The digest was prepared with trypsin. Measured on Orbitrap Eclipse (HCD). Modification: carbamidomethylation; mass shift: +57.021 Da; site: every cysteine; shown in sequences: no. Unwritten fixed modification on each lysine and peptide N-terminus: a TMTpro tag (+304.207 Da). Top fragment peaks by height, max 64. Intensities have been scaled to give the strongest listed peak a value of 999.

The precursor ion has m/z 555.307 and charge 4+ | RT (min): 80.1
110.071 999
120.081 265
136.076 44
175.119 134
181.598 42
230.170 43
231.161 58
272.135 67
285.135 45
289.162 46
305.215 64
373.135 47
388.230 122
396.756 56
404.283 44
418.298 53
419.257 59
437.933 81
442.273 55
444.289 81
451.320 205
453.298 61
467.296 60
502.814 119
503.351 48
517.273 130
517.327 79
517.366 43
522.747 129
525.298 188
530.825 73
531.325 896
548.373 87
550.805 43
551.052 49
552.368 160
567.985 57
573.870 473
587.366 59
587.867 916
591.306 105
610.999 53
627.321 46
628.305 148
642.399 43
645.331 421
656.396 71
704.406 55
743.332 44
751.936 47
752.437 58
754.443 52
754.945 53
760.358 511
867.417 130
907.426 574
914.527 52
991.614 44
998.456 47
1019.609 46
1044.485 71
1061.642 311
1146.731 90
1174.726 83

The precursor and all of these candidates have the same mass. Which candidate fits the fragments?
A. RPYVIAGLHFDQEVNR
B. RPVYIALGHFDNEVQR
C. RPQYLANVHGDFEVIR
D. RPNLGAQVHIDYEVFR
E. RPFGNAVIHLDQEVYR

A fits best. In terms of matched b and y ions, the counts are 21 for A, 14 for B, 2 for C, 2 for D and 2 for E.

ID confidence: 99%
Fragment annotation:
110.071: immonium H
120.081: immonium F
136.076: immonium Y
175.119: y1
231.161: b1++
272.135: y2-NH3
285.135: HF internal
289.162: y2
305.215: intact tag
373.135: DQE internal
388.230: y3
437.933: b9+++
467.296: b5++
502.814: b6++
517.273: y4
522.747: y8++
525.298: b11+++
531.325: b7++
550.805: parent-H2O++++
551.052: parent-NH3++++
567.985: b12+++
587.867: b8++
610.999: b13+++
627.321: y5-H2O
628.305: y5-NH3
645.331: y5
656.396: b9++
704.406: b3-NH3
743.332: y6-NH3
760.358: y6
907.426: y7
1044.485: y8
1061.642: b7
1146.731: a8
1174.726: b8